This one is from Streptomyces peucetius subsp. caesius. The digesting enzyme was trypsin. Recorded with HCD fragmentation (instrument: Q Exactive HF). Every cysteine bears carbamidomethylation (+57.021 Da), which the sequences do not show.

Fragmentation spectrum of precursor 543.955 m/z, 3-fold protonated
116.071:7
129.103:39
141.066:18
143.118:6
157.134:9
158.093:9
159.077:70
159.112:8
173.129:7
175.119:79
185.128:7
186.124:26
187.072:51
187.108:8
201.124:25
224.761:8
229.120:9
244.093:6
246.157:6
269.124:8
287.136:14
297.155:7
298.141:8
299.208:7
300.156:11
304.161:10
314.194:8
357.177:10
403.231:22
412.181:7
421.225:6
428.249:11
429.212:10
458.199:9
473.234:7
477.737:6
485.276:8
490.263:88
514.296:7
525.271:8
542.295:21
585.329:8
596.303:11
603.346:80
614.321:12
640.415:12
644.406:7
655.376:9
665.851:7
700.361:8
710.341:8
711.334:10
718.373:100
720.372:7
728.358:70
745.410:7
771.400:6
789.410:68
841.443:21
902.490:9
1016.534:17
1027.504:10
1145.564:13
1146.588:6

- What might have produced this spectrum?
  * DALGKENIADLSVER 0.99

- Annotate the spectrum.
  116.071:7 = ?
129.103:39 = ?
141.066:18 = ?
143.118:6 = ?
157.134:9 = int(AL-28)
158.093:9 = y1-17
159.077:70 = a2
159.112:8 = int(SV-28)
173.129:7 = int(LS-28)
175.119:79 = y1
185.128:7 = int(AL)
186.124:26 = int(GK)
187.072:51 = b2
187.108:8 = int(SV)
201.124:25 = int(LS)
224.761:8 = ?
229.120:9 = int(DL)
244.093:6 = int(EN)
246.157:6 = ?
269.124:8 = ?
287.136:14 = y2-17
297.155:7 = ?
298.141:8 = ?
299.208:7 = int(LGK)
300.156:11 = b3
304.161:10 = y2
314.194:8 = ?
357.177:10 = b4
403.231:22 = y3
412.181:7 = ?
421.225:6 = b8^2+
428.249:11 = int(LGKE)
429.212:10 = int(GKEN)
458.199:9 = ?
473.234:7 = y4-17
477.737:6 = ?
485.276:8 = b5
490.263:88 = y4
514.296:7 = ?
525.271:8 = ?
542.295:21 = ?
585.329:8 = ?
596.303:11 = b6-18
603.346:80 = y5
614.321:12 = b6
640.415:12 = ?
644.406:7 = ?
655.376:9 = ?
665.851:7 = y12^2+
700.361:8 = y6-18
710.341:8 = b7-18
711.334:10 = b7-17
718.373:100 = y6
720.372:7 = ?
728.358:70 = b7
745.410:7 = ?
771.400:6 = y7-18
789.410:68 = y7
841.443:21 = b8
902.490:9 = y8
1016.534:17 = y9
1027.504:10 = b10
1145.564:13 = ?
1146.588:6 = ?

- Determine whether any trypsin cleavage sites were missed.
  1, namely after K5.